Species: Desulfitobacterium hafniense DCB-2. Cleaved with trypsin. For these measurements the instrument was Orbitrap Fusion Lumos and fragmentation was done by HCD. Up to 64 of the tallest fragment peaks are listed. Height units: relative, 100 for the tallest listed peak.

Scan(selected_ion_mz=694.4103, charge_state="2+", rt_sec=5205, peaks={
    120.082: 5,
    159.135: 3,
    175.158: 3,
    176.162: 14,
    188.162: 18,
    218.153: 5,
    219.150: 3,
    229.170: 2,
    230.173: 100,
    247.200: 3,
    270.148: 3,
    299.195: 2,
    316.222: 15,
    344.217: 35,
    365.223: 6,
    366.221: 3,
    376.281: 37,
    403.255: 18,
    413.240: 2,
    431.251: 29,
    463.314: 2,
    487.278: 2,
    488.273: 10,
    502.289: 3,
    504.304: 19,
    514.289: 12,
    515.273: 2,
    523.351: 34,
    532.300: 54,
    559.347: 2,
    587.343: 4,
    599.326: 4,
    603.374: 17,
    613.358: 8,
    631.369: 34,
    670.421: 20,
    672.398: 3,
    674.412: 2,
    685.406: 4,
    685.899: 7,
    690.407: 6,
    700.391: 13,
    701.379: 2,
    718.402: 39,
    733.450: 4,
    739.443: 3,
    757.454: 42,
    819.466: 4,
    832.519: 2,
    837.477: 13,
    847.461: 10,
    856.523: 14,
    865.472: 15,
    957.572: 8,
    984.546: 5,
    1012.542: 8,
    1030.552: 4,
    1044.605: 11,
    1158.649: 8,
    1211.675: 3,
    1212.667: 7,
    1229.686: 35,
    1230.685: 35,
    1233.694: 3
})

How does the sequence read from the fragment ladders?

Precursor (2+) at m/z 694.4103: neutral mass 1386.806 Da.

y series, C-terminal residue first, counted from water plus a proton (19.018):
y1 376.281: +357.263 = K(+229.16)
y2 523.351: +147.070 = F
y3 670.421: +147.070 = F
y4 757.454: +87.033 = S
y5 856.523: +99.069 = V
y6 957.572: +101.049 = T
y7 1044.605: +87.033 = S
Mass difference, last y ion to MH+: 343.21 = N with the terminal +229.16

For the b series, read from the N-terminus and start from a proton (1.007):
b1 344.217: +343.210 = N with the terminal +229.16
b2 431.251: +87.034 = S
b3 532.300: +101.049 = T
b4 631.369: +99.069 = V
b5 718.402: +87.033 = S
b6 865.472: +147.070 = F
b7 1012.542: +147.070 = F
Step from the last b ion to MH+ less water: 357.26 = K(+229.16)

Matched to [TMT6plex]-NSTVSFFK[TMT6plex], 1386.791 Da calc.

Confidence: high
Ions assigned: 230.173 (cleaved tag), 532.300 (b3), 757.454 (y4), 718.402 (b5), 376.281 (y1), 344.217 (b1), 523.351 (y2), 631.369 (b4), 431.251 (b2), 670.421 (y3), 504.304 (a3), 403.255 (a2), 603.374 (a4), 865.472 (b6), 316.222 (a1), 856.523 (y5), 700.391 (b5-H2O), 837.477 (a6), 514.289 (b3-H2O), 1044.605 (y7), 847.461 (b6-H2O), 1012.542 (b7), 957.572 (y6), 613.358 (b4-H2O), 685.899 (precursor-NH3++), 690.407 (a5), 120.082 (imm(F)), 984.546 (a7), 685.406 (precursor-H2O++), 739.443 (y4-H2O), 413.240 (b2-H2O), 515.273 (b3-NH3), 701.379 (b5-NH3)